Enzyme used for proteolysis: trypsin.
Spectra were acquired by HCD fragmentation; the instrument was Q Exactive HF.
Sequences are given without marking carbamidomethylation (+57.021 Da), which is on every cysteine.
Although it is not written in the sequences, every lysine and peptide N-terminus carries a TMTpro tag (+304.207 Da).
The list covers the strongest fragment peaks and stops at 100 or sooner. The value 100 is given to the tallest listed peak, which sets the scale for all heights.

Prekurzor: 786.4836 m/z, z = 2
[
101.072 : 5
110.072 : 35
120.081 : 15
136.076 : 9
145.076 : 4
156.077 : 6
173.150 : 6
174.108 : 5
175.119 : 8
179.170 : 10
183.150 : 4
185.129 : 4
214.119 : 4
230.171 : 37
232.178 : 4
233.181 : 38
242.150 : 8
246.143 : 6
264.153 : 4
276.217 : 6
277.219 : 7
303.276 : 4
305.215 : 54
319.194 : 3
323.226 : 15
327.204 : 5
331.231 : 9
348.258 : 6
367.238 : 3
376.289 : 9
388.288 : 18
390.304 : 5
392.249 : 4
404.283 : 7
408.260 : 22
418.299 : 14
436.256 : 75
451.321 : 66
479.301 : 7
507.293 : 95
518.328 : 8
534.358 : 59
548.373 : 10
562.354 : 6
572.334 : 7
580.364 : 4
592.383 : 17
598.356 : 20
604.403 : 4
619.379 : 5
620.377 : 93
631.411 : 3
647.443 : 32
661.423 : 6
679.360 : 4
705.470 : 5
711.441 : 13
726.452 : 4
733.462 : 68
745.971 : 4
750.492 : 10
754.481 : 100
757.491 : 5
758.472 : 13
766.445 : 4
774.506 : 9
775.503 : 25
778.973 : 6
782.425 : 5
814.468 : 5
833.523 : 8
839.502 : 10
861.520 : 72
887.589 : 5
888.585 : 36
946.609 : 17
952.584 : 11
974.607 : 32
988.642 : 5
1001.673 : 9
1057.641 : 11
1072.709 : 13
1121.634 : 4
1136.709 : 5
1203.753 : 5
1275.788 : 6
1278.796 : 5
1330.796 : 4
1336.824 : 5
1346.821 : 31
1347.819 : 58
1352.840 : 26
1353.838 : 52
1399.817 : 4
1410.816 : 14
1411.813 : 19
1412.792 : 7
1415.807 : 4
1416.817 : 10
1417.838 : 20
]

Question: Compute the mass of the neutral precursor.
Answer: 1570.953 Da, found by subtracting 1.00728 from the m/z and multiplying the difference by 2.

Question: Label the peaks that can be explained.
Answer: immonium Q = 101.072; whole tag = 305.215; a1 = 408.260; b1 = 436.256; y1 = 451.321; a2 = 479.301; b2 = 507.293; y2-CH4SO = 534.358; a3 = 592.383; y2 = 598.356; b3 = 620.377; y3-CH4SO = 647.443; a4 = 705.470; y3 = 711.441; b4 = 733.462; prec-CH4SO²⁺ = 754.481; y4-CH4SO = 775.503; a5 = 833.523; y4 = 839.502; b5 = 861.520; y5-CH4SO = 888.585; a6 = 946.609; y5 = 952.584; b6 = 974.607; y6-CH4SO = 1001.673; b7-CH4SO = 1057.641; y7-CH4SO = 1072.709; b7 = 1121.634; y7 = 1136.709

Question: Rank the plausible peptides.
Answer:
#1 MAILQIM[Oxidation]K | almost certain

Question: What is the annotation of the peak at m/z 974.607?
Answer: m/z 974.607 corresponds to b6, i.e. the first 6 residues (MAILQI), charge 1+.

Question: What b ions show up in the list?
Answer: b1, b2, b3, b4, b5, b6 and b7.

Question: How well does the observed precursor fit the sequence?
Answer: Calculated m/z: 786.4791; error: +5.8 ppm.

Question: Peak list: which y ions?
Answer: y1, y2, y3, y4, y5 and y7.